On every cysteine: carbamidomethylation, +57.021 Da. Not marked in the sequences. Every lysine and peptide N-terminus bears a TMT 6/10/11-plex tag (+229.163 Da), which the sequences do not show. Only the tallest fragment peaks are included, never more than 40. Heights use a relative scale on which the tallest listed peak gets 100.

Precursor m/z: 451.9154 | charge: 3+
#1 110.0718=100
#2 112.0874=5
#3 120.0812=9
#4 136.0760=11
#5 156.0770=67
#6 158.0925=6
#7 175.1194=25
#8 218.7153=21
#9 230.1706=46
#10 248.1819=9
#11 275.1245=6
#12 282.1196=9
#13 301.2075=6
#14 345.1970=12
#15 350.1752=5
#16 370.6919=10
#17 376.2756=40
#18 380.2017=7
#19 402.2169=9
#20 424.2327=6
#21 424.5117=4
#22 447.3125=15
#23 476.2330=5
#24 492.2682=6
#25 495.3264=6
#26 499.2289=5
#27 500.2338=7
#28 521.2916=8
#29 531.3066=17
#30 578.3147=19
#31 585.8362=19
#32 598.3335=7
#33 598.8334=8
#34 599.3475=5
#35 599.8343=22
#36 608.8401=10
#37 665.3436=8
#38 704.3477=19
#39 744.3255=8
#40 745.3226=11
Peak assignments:
ion	m/z
imm. H	110.0718
imm. F	120.0812
y1	156.0770
intact tag	230.1706
y2-H2O	275.1245
b1	345.1970
b2	492.2682
internal KH	495.3264
b5²⁺	531.3066
b6²⁺	599.8343
b4	704.3477
Rank 1: DFPDKHH
How sure: confident, 98%
Monoisotopic mass: 1352.7243 Da | Error: +0.1 ppm | Share of listed intensity explained: 50% | From protein: NADH dehydrogenase [ubiquinone] 1 beta subcomplex subunit 6 (Ndufb6, A6IIR1) | Residues: 122-128 | Protein's organism: Rattus norvegicus | Order not shown by the fragments: P3-D4

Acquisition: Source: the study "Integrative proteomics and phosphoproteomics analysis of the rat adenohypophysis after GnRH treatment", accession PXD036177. Biological source: Rattus norvegicus. The sample: material: adenohypophysis; multiplexed conditions: negative control and GnRH (gonadorelin) treated. The enzyme used for digestion was trypsin. Tandem mass spectra were obtained on Q Exactive HF by means of HCD fragmentation.